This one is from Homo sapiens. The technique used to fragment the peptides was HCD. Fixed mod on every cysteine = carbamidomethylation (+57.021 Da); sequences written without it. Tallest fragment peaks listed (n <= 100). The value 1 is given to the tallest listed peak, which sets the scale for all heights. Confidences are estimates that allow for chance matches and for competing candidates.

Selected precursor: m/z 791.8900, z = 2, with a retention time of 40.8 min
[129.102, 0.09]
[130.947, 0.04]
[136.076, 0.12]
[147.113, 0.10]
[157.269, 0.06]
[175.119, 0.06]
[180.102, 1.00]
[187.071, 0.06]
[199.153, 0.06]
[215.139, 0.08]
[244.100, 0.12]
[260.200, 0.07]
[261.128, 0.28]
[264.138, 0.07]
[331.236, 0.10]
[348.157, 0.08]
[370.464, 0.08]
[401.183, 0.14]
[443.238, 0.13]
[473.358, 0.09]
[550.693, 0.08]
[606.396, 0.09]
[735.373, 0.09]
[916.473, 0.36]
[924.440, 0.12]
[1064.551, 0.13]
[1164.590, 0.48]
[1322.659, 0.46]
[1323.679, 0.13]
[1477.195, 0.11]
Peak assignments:
147.113 → y(1)
260.200 → y(2)
331.236 → y(3)
916.473 → y(8)
1164.590 → y(10)
1322.659 → y(12)
261.128 → b(2)
348.157 → b(3)
129.102 → y(1)-H2O
401.183 → b(4)-H2O
Shortlist:
1) LM(ox)SATFNEDVQALK	almost certain
Formula: C68H111N17O24S; Calculated monoisotopic mass: 1581.7709 Da; Bonds covered: 7 of 13; Precursor neutral mass: 1581.765 Da